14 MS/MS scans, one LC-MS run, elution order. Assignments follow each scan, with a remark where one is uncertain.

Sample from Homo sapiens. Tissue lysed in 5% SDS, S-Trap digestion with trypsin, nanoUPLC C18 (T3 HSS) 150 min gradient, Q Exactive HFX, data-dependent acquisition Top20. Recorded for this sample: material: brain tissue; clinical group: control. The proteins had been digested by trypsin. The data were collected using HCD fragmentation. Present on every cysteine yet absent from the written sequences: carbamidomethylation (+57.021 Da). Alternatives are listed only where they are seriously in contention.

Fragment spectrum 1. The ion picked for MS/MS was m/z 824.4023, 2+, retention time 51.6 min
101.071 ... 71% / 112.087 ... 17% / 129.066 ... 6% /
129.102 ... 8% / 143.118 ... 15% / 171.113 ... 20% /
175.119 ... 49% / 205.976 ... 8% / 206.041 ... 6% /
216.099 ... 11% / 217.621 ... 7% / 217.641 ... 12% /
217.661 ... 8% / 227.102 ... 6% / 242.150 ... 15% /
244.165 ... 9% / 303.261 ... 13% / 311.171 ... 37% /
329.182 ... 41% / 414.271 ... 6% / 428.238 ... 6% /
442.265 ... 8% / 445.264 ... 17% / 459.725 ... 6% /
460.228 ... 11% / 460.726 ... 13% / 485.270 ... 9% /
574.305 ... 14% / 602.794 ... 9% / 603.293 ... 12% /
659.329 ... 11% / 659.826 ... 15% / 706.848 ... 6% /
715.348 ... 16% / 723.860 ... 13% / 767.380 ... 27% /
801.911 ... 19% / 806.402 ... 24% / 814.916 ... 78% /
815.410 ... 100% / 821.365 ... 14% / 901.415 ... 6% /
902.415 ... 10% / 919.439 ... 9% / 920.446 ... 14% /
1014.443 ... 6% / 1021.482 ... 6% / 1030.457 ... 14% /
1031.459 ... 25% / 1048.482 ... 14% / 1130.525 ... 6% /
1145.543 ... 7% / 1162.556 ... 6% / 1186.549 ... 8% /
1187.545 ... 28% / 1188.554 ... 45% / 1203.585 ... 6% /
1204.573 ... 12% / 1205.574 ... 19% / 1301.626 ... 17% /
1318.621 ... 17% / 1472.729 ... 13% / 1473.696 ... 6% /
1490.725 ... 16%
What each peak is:
p-NH3^2 815.410
p-H2O^2 814.916
immonium Q 101.071
y1 175.119
y10-H2O isotope 1188.554
b3 329.182
b3-H2O 311.171
y10-H2O 1187.545
y13^2 767.380
y8-NH3 isotope 1031.459
internal IG 171.113
y11 1318.621
y11-NH3 1301.626
immonium R-NH3 112.087
y3 445.264
y11^2 659.826
internal IG-CO 143.118
b2 242.150
y8-NH3 1030.457
y4 574.305
y7^2 isotope 460.228
internal QS 216.099
y7-NH3 isotope 902.415
b4 442.265
y7-NH3 901.415
y3-NH3 428.238
a4 414.271
y7^2 459.725
y9-H2O 1130.525
Possible sequences:
  LQSIGTENTEENRR as its M+1 isotope [0.65]

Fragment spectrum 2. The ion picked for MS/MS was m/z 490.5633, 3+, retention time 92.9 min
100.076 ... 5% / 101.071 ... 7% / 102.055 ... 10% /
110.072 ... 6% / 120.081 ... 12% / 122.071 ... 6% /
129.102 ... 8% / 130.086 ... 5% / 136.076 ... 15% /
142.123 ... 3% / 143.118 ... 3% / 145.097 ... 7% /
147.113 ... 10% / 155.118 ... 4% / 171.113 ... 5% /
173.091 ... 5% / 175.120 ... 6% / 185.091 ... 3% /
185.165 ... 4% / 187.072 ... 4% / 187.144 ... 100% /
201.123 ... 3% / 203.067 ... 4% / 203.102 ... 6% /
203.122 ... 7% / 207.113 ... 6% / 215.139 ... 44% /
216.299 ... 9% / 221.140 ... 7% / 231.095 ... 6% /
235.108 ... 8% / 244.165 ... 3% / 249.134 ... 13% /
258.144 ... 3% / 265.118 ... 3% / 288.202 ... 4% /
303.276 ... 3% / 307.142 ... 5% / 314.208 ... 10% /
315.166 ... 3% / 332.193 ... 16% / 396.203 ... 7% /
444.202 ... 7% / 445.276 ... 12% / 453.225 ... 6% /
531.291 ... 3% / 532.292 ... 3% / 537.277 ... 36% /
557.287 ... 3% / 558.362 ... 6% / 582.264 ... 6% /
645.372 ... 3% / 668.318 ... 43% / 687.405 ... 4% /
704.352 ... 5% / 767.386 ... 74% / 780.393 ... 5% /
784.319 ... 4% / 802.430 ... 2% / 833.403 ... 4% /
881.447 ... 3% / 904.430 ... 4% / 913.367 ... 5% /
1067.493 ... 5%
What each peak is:
immonium Y 136.076
immonium F 120.081
immonium E 102.055
y1 147.113
y1-H2O 129.102
y3 444.202
a2 145.097
immonium H 110.072
b10^2 582.264
y2 307.142
y1-NH3 130.086
y5 704.352
b2 173.091
y8 1067.493
y7 904.430
y6 833.403
y4 557.287
Possible sequences:
  ATTEYAEFLHCK [0.99]

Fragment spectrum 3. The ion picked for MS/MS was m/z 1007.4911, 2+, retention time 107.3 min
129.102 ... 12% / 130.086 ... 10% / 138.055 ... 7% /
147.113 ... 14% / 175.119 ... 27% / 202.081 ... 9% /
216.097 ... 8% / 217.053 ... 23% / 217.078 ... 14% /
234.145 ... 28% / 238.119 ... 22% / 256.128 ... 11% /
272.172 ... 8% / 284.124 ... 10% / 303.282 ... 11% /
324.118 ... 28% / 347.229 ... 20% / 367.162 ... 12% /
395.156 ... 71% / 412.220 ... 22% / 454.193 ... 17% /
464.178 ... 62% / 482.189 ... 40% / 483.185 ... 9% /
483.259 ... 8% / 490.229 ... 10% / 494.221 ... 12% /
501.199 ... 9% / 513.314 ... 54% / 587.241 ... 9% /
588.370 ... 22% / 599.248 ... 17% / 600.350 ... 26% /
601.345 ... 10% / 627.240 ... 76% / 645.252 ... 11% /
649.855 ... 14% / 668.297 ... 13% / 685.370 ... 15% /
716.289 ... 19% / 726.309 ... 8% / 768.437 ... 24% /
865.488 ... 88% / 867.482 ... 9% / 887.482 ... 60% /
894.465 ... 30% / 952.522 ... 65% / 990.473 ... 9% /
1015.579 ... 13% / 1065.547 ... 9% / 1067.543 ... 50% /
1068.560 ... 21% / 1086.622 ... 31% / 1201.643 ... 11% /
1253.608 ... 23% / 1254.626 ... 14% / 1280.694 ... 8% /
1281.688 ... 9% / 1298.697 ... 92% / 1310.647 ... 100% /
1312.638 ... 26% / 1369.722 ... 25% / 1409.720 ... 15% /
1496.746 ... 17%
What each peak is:
y12 1298.697
b6-H2O 627.240
b4 395.156
b5-H2O 464.178
y8 887.482
b5 482.189
y10 1086.622
y17^2 894.465
y2 234.145
b3 324.118
y13 1369.722
internal PDAK 412.220
y5 588.370
internal PAS-H2O 238.119
y3 347.229
b7 716.289
a5 454.193
y13^2 685.370
y1 147.113
y12^2 649.855
y9 1015.579
y1-H2O 129.102
a4 367.162
y11 1201.643
internal PAS 256.128
b6 645.252
internal DPA 284.124
internal PASYA 490.229
y1-NH3 130.086
y12-H2O isotope 1281.688
y12-H2O 1280.694
Possible sequences:
  Q[Ammonia-loss]DPASYAPDAKPSDLQLSK [0.70]

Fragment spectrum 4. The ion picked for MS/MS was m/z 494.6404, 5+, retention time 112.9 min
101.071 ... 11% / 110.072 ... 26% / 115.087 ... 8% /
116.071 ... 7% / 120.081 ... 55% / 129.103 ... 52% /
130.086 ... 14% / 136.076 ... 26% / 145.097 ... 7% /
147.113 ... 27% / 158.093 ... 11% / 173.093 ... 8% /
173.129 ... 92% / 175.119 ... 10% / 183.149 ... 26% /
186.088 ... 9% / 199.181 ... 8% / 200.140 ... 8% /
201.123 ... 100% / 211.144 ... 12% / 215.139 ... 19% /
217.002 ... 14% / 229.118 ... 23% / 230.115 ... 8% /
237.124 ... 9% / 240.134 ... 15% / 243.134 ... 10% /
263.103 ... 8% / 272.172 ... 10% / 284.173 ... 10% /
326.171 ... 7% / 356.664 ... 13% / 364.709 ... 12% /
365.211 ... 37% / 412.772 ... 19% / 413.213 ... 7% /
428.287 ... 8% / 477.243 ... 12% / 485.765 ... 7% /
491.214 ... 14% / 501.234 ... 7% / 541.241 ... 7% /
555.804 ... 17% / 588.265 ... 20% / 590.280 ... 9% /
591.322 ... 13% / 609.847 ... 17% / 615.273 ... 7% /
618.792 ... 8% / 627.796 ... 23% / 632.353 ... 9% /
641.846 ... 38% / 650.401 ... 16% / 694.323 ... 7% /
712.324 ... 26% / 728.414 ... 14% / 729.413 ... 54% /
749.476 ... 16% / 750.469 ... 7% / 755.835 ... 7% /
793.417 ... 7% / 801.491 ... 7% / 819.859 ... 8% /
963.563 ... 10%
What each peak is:
a2 201.123
immonium F 120.081
y1-H2O 129.103
y1 147.113
immonium H 110.072
immonium Y 136.076
y6 712.324
y11^2 627.796
b2 229.118
b5 588.265
y1-NH3 130.086
b4 491.214
y6^2 356.664
y2 284.173
y15^3 590.280
y11-H2O^2 618.792
y14-NH3^2 819.859
y5 615.273
internal DPI 326.171
y3 413.213
Possible sequences:
  DLFDPIIEDR[Deamidated]HGGYKPSDEHK [0.80]

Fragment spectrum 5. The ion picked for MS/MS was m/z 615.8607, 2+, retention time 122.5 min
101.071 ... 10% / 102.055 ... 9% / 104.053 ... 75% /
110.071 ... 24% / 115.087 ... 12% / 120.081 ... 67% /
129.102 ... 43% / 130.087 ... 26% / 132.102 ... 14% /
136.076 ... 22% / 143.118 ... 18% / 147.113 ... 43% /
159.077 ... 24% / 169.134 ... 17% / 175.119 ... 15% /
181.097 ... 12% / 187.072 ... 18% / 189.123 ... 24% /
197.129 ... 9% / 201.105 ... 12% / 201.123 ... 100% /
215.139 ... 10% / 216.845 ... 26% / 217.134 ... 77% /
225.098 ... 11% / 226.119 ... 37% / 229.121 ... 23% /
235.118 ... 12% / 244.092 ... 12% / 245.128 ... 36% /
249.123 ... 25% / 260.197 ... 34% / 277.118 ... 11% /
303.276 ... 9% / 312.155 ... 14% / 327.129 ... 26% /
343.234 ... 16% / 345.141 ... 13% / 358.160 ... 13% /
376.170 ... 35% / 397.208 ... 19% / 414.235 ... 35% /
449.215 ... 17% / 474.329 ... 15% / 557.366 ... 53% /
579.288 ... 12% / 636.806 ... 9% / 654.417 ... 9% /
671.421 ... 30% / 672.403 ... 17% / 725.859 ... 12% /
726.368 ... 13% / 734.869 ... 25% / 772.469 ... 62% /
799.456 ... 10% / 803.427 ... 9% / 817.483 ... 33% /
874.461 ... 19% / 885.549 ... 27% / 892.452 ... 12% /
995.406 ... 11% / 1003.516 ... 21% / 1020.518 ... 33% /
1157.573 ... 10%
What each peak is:
y4 414.235
b7 817.483
y2 189.123
immonium Y 136.076
y4-NH3 397.208
b3 343.234
y1 132.102
immonium Q 101.071
b6 654.417
Possible sequences:
  KLTPITYPQGL [0.75]

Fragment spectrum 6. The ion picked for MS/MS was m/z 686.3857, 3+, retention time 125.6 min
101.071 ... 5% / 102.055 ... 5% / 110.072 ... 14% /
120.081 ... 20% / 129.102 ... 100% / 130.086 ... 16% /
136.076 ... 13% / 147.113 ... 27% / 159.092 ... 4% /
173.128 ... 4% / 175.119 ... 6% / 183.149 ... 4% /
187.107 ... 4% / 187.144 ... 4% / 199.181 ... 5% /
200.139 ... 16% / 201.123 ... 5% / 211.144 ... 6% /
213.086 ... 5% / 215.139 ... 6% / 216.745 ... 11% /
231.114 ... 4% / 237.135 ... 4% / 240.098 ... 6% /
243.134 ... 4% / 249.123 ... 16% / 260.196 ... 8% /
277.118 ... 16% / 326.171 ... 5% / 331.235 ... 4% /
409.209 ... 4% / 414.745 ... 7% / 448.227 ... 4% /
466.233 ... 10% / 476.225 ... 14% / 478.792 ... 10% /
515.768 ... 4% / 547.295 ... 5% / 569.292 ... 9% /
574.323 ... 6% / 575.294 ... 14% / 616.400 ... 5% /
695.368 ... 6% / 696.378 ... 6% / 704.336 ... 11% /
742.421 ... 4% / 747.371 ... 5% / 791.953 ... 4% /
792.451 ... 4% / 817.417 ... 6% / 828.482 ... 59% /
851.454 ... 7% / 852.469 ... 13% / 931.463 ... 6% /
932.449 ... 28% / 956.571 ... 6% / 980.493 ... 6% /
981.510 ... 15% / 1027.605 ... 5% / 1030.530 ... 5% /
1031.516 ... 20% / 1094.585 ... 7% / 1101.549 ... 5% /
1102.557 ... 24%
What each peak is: nothing assigned
Possible sequences: not identified

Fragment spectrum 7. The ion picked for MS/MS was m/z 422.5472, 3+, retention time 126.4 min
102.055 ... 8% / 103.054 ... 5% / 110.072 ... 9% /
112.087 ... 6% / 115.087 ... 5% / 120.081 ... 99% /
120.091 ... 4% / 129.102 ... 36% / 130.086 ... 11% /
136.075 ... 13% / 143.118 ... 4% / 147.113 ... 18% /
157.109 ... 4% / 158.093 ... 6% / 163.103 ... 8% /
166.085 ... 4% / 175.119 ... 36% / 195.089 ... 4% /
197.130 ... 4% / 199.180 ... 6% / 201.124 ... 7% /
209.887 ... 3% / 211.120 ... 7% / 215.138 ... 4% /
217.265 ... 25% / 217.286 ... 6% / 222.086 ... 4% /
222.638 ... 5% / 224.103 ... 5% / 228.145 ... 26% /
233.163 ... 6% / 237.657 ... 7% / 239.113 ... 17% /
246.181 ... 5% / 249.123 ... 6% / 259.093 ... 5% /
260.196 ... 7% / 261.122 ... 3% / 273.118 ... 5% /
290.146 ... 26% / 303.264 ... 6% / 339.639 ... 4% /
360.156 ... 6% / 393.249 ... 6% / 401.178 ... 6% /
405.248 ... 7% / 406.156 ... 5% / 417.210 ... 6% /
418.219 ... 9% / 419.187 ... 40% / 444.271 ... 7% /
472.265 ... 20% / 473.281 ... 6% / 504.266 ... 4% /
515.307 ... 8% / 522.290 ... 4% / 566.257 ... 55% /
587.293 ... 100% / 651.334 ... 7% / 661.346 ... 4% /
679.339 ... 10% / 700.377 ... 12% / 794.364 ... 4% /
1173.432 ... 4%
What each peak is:
b5 587.293
immonium F 120.081
y4 566.257
y3 419.187
y1 175.119
b2 228.145
y2 290.146
b4 472.265
b6 700.377
y5 679.339
immonium E 102.055
b3^2 163.103
b2-NH3 211.120
a4 444.271
immonium R-NH3 112.087
internal PFD 360.156
y3-H2O 401.178
y1-NH3 158.093
y2-NH3 273.118
y6 794.364
y1-H2O 157.109
Possible sequences:
  RAPFDLFEN[Deamidated]R [0.99]

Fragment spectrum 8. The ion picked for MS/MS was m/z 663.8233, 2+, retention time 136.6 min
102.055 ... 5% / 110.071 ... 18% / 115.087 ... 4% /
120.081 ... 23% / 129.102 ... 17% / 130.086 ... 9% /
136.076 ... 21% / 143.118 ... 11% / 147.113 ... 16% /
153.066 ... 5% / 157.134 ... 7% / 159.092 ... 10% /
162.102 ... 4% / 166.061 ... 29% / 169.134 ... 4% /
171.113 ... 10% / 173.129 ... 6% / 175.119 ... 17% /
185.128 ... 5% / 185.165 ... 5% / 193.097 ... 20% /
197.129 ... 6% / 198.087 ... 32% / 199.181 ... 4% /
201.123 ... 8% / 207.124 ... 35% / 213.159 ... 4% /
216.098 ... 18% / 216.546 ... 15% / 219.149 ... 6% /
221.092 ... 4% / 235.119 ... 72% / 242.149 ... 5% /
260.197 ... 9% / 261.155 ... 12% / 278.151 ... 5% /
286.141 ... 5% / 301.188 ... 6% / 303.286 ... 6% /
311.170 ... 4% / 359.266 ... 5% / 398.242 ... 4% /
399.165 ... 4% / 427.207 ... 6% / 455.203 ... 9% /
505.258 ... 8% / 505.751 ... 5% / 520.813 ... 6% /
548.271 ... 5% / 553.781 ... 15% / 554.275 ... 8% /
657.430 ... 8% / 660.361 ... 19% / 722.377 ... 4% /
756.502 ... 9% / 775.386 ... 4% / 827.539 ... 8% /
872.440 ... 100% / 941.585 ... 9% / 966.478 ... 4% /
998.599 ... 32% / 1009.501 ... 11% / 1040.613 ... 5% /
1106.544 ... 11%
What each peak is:
y6 872.440
immonium Y 136.076
a2 193.097
y4 660.361
immonium H 110.071
y1 175.119
y8^2 553.781
y8 1106.544
y7 1009.501
immonium W 159.092
b4 455.203
y7^2 505.258
a4 427.207
y5 775.386
b2 221.092
internal PDW 399.165
Possible sequences:
  GYPHPDWIWR [0.99]

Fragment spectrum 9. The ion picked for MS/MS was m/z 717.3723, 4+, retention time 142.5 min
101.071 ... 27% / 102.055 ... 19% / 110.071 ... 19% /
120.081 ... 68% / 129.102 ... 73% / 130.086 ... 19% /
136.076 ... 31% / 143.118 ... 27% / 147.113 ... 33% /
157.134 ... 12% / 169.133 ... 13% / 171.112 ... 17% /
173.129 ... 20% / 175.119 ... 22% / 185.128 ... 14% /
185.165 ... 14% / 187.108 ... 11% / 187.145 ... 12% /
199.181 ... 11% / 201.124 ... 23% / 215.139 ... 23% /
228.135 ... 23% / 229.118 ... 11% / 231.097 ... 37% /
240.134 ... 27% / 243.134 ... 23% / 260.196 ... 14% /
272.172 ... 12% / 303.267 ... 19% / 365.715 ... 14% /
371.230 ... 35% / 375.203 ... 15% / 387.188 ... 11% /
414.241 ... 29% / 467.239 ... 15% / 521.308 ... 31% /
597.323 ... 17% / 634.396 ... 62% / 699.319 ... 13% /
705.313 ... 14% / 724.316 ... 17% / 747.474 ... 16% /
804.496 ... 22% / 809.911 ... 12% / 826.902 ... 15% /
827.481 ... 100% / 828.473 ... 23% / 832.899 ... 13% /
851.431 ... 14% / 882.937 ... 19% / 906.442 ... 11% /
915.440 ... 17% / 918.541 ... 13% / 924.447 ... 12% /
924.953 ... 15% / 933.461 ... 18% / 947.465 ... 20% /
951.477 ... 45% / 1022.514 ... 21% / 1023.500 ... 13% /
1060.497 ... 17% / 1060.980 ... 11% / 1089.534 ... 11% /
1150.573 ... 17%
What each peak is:
y1-H2O 129.102
immonium F 120.081
y5 634.396
b9 951.477
b3 371.230
y1 147.113
y4 521.308
immonium Q 101.071
y7 804.496
b10 1022.514
immonium E 102.055
y1-NH3 130.086
immonium H 110.071
b9-H2O 933.461
b11 1150.573
b21^2 1060.497
b18-H2O^2 915.440
b5 597.323
y6 747.474
b18^2 isotope 924.953
internal INF 375.203
b9-H2O^2 467.239
y2 260.196
y8 918.541
b18^2 924.447
Possible sequences:
  KIEPELD[Dehydrated]GSAQVTSHDASTNGLINFIK [0.55]
  KIEPELDGS[Dehydrated]AQVTSHDASTNGLINFIK [0.25]

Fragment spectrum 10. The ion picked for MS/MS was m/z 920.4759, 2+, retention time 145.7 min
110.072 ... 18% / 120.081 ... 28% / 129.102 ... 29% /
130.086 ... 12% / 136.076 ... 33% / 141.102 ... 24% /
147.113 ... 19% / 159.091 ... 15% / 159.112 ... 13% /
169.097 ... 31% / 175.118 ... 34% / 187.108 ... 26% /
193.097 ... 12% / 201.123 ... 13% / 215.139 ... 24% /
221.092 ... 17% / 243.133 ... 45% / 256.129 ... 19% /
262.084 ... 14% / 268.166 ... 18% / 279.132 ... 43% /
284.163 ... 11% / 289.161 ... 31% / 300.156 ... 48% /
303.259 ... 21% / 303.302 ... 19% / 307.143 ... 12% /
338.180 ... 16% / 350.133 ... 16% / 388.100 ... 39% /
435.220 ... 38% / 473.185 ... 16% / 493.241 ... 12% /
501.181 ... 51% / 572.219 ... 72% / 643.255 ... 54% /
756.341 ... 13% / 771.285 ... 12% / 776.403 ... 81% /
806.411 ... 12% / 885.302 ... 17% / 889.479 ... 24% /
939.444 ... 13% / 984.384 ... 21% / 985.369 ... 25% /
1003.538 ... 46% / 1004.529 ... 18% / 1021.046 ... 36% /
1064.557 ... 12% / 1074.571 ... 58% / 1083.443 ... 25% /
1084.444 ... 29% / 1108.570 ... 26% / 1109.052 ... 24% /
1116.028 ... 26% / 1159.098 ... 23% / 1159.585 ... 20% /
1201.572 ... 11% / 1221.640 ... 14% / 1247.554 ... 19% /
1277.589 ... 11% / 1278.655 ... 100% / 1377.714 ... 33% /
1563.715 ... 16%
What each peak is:
y11 1278.655
y6 776.403
y9 1074.571
b3 300.156
y8 1003.538
b2 243.133
y1 175.118
y12 1377.714
immonium Y 136.076
immonium F 120.081
y7 889.479
a2 215.139
internal EGY 350.133
y2 338.180
y10 1221.640
b10 1064.557
Possible sequences:
  LEGYVGFANLPNQVYR [0.99]

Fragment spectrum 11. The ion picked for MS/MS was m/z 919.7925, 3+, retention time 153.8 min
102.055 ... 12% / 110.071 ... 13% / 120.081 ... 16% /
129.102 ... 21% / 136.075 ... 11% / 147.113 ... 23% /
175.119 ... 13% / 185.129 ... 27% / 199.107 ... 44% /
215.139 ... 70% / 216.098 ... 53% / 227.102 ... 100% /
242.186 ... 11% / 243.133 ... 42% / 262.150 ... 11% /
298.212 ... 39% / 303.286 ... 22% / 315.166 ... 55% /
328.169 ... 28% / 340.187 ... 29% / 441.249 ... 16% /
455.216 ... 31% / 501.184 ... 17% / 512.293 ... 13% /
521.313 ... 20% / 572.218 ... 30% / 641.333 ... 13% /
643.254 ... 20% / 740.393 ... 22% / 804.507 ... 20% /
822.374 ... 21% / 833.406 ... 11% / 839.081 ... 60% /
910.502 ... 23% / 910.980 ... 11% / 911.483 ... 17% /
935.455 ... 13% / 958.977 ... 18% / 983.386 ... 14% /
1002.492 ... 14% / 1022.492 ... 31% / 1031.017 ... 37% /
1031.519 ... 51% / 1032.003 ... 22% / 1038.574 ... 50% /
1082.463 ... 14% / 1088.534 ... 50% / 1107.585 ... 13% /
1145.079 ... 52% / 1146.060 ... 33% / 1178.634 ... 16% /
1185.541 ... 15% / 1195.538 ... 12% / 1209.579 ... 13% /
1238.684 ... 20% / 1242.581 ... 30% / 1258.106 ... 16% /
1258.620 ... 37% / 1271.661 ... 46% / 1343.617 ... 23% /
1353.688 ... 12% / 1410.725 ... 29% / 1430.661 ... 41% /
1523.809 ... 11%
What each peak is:
a2 215.139
y24^3 839.081
internal GSA 216.098
y22^2 1145.079
y20^2 isotope 1031.519
y21^2 1088.534
b2 243.133
y20^2 1031.017
internal PELD 455.216
b10-H2O 1022.492
b3 340.187
y1 147.113
y1-H2O 129.102
y7 804.507
y4 521.313
y18^2 958.977
y11 1178.634
y24^2 1258.106
immonium F 120.081
y19^2 1002.492
y23^2 1209.579
immonium H 110.071
y10 1107.585
immonium E 102.055
y2-H2O 242.186
Possible sequences:
  IEPELDGSAQVTSHDASTN[Deamidated]GLINFIK [0.85]

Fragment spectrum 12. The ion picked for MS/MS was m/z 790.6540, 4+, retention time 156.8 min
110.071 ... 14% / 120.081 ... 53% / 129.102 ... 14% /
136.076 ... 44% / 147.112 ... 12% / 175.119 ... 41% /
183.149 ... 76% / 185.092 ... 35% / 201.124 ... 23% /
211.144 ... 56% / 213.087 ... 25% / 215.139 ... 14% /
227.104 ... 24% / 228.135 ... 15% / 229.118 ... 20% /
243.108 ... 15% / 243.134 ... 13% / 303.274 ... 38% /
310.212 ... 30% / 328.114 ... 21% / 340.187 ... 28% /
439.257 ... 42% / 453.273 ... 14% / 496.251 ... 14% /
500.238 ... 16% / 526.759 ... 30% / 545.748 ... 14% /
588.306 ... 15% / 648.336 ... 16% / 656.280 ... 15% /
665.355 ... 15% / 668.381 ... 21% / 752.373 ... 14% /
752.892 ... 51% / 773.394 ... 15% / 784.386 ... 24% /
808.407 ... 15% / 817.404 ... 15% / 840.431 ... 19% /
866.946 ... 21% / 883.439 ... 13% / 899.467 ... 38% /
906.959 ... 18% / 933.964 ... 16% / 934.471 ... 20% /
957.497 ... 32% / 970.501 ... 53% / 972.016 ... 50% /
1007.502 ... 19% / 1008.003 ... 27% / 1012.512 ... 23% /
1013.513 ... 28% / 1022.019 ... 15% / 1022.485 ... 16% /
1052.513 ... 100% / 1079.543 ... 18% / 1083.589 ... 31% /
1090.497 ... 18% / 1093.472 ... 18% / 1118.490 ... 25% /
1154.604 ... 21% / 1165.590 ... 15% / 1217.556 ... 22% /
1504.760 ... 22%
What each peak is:
y9 1052.513
y13^2 752.892
y17^2 972.016
immonium Y 136.076
internal PIVE 439.257
y1 175.119
y9^2 526.759
internal IVP 310.212
internal PEI 340.187
b10 1118.490
b11 1217.556
y13 1504.760
y15^2 866.946
y5 668.381
y7 840.431
a10 1090.497
y17^3 648.336
y14-H2O^2 808.407
y10 1165.590
y14^2 817.404
immonium H 110.071
internal PEIL 453.273
Possible sequences:
  YASICQQN[Ammonia-loss]GIVPIVEPEILPDGDHDLKR [0.20]
  YASICQ[Ammonia-loss]QNGIVPIVEPEILPDGDHDLKR [0.10]
  YASICQQ[Ammonia-loss]NGIVPIVEPEILPDGDHDLKR [0.10]

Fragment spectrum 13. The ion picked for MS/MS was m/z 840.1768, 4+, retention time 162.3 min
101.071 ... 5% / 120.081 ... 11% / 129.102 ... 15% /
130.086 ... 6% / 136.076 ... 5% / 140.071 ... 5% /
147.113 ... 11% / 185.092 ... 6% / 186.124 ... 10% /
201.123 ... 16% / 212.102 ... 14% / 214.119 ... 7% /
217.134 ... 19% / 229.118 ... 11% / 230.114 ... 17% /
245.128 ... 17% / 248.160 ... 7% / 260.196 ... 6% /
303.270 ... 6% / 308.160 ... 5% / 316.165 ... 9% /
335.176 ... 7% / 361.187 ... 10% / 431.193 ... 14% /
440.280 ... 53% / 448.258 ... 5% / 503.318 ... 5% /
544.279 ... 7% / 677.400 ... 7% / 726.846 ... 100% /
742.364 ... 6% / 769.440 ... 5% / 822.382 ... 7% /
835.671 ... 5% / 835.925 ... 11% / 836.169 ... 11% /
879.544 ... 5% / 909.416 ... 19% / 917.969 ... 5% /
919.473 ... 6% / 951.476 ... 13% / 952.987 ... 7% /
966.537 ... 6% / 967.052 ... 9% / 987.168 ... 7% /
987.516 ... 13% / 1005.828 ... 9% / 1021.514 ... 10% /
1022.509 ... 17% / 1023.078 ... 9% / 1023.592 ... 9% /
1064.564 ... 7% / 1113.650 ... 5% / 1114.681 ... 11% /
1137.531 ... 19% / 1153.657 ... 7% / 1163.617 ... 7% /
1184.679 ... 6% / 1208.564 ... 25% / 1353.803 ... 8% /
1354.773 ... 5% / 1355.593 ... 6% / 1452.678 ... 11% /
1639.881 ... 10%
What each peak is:
b2 230.114
y1-H2O 129.102
b2-H2O 212.102
y9 951.476
p-NH3^4 835.925
y1 147.113
p-NH3^4 isotope 836.169
immonium F 120.081
y19^2 1021.514
y29^3 1005.828
y18^2 952.987
y10 1064.564
y1-NH3 130.086
y26^3 919.473
y2 260.196
y5 503.318
p-H2O^4 835.671
a1 101.071
Possible sequences:
  QTIGN[Deamidated]SCGTIGLIHAVANNQDKLGFEDGSVLK [0.55]
  QTIGNSCGTIGLIHAVANNQDKLGFEDGSVLK as its M+1 isotope [0.15]

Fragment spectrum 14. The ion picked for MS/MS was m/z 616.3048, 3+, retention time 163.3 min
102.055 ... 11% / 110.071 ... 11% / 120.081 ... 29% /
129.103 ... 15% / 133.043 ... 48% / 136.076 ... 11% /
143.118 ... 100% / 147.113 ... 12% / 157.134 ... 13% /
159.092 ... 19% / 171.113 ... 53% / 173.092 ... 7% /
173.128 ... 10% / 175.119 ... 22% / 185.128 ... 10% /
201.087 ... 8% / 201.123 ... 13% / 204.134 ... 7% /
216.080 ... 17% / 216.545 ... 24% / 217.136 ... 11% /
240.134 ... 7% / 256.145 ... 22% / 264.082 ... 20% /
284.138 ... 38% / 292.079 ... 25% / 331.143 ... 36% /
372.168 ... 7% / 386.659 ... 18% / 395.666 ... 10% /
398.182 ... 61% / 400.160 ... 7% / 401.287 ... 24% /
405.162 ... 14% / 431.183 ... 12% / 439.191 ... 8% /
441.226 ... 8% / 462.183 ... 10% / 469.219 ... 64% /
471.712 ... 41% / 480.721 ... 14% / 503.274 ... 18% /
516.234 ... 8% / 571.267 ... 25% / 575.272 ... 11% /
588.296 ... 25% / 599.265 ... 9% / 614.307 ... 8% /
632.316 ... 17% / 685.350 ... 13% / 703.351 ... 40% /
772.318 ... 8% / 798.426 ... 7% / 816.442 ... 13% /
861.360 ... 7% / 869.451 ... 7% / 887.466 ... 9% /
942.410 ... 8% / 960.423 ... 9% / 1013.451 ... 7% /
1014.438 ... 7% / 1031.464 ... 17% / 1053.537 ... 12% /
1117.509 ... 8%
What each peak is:
a2 143.118
b2 171.113
immonium C(cam) 133.043
y6 703.351
b3 331.143
y1 175.119
immonium W 159.092
y4 503.274
b10 1031.464
y5 632.316
internal CML 405.162
y7 816.442
y6-H2O 685.350
y10-H2O 1053.537
b5 575.272
immonium E 102.055
b4 462.183
y8 887.466
b9 960.423
b9-H2O 942.410
y5-H2O 614.307
b10-NH3 1014.438
y7-H2O 798.426
b10-H2O 1013.451
Possible sequences:
  AVCMLSNTT[Dehydrated]AIAEAWAR [0.40]
  AVCMLSNT[Dehydrated]TAIAEAWAR [0.35]
  AVCMLS[Dehydrated]NTTAIAEAWAR [0.15]